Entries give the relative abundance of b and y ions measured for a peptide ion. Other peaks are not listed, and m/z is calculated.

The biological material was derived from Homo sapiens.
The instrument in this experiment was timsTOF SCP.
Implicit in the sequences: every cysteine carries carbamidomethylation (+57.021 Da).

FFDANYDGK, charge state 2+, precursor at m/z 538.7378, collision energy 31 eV
mz: 295.144 | I: 470 | assignment: b2
mz: 319.161 | I: 999 | assignment: y3
mz: 410.171 | I: 513 | assignment: b3
mz: 482.225 | I: 641 | assignment: y4
mz: 667.305 | I: 449 | assignment: y6
mz: 782.332 | I: 347 | assignment: y7
mz: 929.400 | I: 561 | assignment: y8

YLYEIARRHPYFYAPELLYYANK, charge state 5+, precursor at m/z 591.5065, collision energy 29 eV
mz: 261.156 | I: 365 | assignment: y2
mz: 277.155 | I: 291 | assignment: b2
mz: 332.193 | I: 425 | assignment: y3
mz: 495.256 | I: 533 | assignment: y4
mz: 658.320 | I: 783 | assignment: y5
mz: 731.883 | I: 313 | assignment: b11^2
mz: 771.404 | I: 145 | assignment: y6
mz: 805.417 | I: 377 | assignment: b12^2
mz: 884.488 | I: 261 | assignment: y7
mz: 886.949 | I: 384 | assignment: b13^2
mz: 909.483 | I: 391 | assignment: b7
mz: 922.468 | I: 999 | assignment: b14^2
mz: 970.994 | I: 418 | assignment: b15^2
mz: 1035.515 | I: 410 | assignment: b16^2
mz: 1092.057 | I: 261 | assignment: b17^2
mz: 1110.583 | I: 153 | assignment: y9
mz: 1148.599 | I: 310 | assignment: b18^2

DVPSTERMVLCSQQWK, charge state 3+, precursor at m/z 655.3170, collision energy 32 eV
mz: 295.158 | I: 999 | assignment: y4^2
mz: 312.155 | I: 682 | assignment: b3
mz: 333.192 | I: 595 | assignment: y2
mz: 461.251 | I: 840 | assignment: y3
mz: 589.309 | I: 246 | assignment: y4
mz: 668.337 | I: 840 | assignment: y10^2
mz: 676.341 | I: 761 | assignment: y5
mz: 783.382 | I: 793 | assignment: y12^2
mz: 826.898 | I: 428 | assignment: y13^2
mz: 836.372 | I: 325 | assignment: y6
mz: 875.424 | I: 658 | assignment: y14^2
mz: 949.456 | I: 642 | assignment: y7

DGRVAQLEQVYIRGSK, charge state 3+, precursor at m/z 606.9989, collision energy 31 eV
mz: 314.164 | I: 999 | assignment: b6^2
mz: 435.227 | I: 893 | assignment: b8^2
mz: 447.267 | I: 287 | assignment: y4
mz: 475.775 | I: 631 | assignment: y8^2
mz: 499.257 | I: 74 | assignment: b9^2
mz: 560.352 | I: 590 | assignment: y5
mz: 596.838 | I: 745 | assignment: y10^2
mz: 627.321 | I: 557 | assignment: b6
mz: 723.415 | I: 696 | assignment: y6
mz: 740.405 | I: 401 | assignment: b7
mz: 822.483 | I: 966 | assignment: y7
mz: 950.542 | I: 549 | assignment: y8
mz: 1320.727 | I: 74 | assignment: y11

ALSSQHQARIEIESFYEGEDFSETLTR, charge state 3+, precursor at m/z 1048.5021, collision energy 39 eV
mz: 667.862 | I: 834 | assignment: b12^2
mz: 706.373 | I: 586 | assignment: y6
mz: 849.434 | I: 760 | assignment: b15^2
mz: 853.441 | I: 376 | assignment: y7
mz: 930.966 | I: 513 | assignment: b16^2
mz: 995.487 | I: 999 | assignment: b17^2
mz: 1154.532 | I: 275 | assignment: y10
mz: 1283.575 | I: 467 | assignment: y11

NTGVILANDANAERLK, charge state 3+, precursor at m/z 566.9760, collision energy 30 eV
mz: 372.188 | I: 551 | assignment: b4
mz: 401.233 | I: 511 | assignment: y7^2
mz: 416.298 | I: 471 | assignment: y3
mz: 458.746 | I: 386 | assignment: y8^2
mz: 551.286 | I: 636 | assignment: y10^2
mz: 607.828 | I: 585 | assignment: y11^2
mz: 616.378 | I: 312 | assignment: y5
mz: 664.370 | I: 851 | assignment: y12^2
mz: 713.904 | I: 664 | assignment: y13^2
mz: 730.421 | I: 693 | assignment: y6
mz: 742.415 | I: 999 | assignment: y14^2
mz: 801.458 | I: 454 | assignment: y7
mz: 898.463 | I: 568 | assignment: b9
mz: 916.485 | I: 318 | assignment: y8
mz: 1030.528 | I: 619 | assignment: y9
mz: 1101.565 | I: 329 | assignment: y10
mz: 1214.649 | I: 352 | assignment: y11

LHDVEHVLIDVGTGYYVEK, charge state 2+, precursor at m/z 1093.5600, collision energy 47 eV
mz: 366.177 | I: 650 | assignment: b3
mz: 375.224 | I: 770 | assignment: y3
mz: 465.246 | I: 891 | assignment: b4
mz: 538.287 | I: 842 | assignment: y4
mz: 594.288 | I: 915 | assignment: b5
mz: 731.347 | I: 891 | assignment: b6
mz: 830.416 | I: 554 | assignment: b7
mz: 943.500 | I: 795 | assignment: b8
mz: 1015.509 | I: 999 | assignment: y9
mz: 1056.584 | I: 289 | assignment: b9
mz: 1171.611 | I: 253 | assignment: b10
mz: 1327.700 | I: 975 | assignment: b12